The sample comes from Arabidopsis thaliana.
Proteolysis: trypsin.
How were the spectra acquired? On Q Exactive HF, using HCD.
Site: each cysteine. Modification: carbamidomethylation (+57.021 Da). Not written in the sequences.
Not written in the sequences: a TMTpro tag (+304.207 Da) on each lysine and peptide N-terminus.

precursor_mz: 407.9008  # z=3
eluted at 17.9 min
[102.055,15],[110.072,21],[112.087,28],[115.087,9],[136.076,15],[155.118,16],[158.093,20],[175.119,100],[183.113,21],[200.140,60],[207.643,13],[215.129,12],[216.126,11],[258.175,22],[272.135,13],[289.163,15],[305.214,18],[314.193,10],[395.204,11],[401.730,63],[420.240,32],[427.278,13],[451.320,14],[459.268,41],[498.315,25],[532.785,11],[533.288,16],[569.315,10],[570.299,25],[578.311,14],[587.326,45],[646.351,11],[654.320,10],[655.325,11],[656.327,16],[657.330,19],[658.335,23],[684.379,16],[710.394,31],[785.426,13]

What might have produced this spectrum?
1. DTGEALRR | 0.99

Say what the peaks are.
m/z 102.055: Imm-E
m/z 112.087: Imm-R-NH3
m/z 158.093: y1-NH3
m/z 175.119: y1
m/z 258.175: y4^2
m/z 305.214: intact tag
m/z 314.193: y2-NH3
m/z 401.730: y7^2
m/z 420.240: b1
m/z 427.278: y3-NH3
m/z 498.315: y4-NH3
m/z 578.311: b3
m/z 684.379: y6-NH3
m/z 785.426: y7-NH3

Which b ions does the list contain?
b1 and b3.

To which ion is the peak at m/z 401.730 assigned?
The ion y7^2 gives the peak at m/z 401.730; it corresponds to the last 7 residues (TGEALRR), charge 2+.

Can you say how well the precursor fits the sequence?
Compared with the calculated m/z (407.9005), the error amounts to +0.6 ppm.